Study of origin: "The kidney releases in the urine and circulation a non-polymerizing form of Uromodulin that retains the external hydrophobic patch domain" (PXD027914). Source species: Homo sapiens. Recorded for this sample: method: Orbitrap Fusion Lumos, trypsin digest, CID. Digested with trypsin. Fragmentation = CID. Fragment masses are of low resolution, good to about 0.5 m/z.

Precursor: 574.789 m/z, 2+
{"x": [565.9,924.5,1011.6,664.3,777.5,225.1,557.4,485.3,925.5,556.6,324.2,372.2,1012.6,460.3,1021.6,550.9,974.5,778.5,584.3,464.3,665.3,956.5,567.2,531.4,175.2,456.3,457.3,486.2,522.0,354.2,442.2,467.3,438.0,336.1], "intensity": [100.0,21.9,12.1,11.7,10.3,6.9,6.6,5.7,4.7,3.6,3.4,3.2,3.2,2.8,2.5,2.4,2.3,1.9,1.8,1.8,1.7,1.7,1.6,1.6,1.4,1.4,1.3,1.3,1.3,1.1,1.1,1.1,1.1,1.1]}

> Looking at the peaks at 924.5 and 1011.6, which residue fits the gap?
The interval measures 87.1 and matches serine (S), residue mass 87.0.

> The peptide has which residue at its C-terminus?
R, that is, arginine.

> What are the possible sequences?
#1 HSFIVTSSDR - 0.99

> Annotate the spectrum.
565.9 (parent-H2O++), 924.5 (y8), 1011.6 (y9), 664.3 (y6), 777.5 (y7), 225.1 (b2), 485.3 (b4), 925.5 (y8 isotope), 372.2 (b3), 1012.6 (y9 isotope), 974.5 (b9), 778.5 (y7 isotope), 665.3 (y6 isotope), 956.5 (b9-H2O), 175.2 (y1), 486.2 (b4 isotope), 467.3 (b4-H2O)

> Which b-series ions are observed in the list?
b2, b3, b4 and b9.